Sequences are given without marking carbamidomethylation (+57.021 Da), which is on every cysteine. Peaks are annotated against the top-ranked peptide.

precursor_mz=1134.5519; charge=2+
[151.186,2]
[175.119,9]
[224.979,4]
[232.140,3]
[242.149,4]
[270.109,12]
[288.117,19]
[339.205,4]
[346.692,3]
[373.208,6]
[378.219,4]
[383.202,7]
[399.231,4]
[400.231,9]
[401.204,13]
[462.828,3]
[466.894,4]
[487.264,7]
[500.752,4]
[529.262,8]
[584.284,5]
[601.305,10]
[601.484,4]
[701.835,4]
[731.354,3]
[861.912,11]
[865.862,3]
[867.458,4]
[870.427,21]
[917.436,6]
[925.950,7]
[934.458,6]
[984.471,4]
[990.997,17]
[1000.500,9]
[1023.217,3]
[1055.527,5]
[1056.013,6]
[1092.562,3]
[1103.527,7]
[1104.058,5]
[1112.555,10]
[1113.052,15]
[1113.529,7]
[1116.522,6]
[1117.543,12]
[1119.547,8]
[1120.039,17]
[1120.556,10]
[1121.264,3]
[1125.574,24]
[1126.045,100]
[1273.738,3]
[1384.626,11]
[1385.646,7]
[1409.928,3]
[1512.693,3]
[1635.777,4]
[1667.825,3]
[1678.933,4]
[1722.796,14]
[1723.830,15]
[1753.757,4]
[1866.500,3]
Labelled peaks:
  175.12 y1
  232.14 y2
  242.15 int. IQ
  270.11 b3-H2O
  288.12 b3
  339.21 int. IQP
  373.21 a4
  383.20 y4-NH3
  400.23 y4
  401.20 b4
  487.26 y5
  529.26 b5
  584.28 y6-NH3
  601.31 y6
  861.91 y16-NH3 2+
  867.46 b8
  870.43 y16 2+
  925.95 b17-H2O 2+
  934.46 y17 2+
  991.00 y18 2+
  1000.50 y9
  1055.53 y19 2+
  1126.05 p-NH3 2+
  1384.63 y13-NH3
  1512.69 y14-NH3
  1667.83 b15
  1722.80 y16-NH3
Candidate sequences:
1) ASEIQPLQGTNENRENSPAGR, almost certain, 99%
Molecular formula: C91H150N32O36
Theoretical neutral mass: 2267.0890 Da
Error: +0.1 ppm
Cleavages seen: 11 of 20
Observed mass: 2267.089 Da

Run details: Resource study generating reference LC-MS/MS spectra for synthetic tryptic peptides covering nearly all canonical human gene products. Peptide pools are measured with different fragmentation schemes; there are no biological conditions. For these spectra the fragmentation method was HCD. Material: synthetic peptides.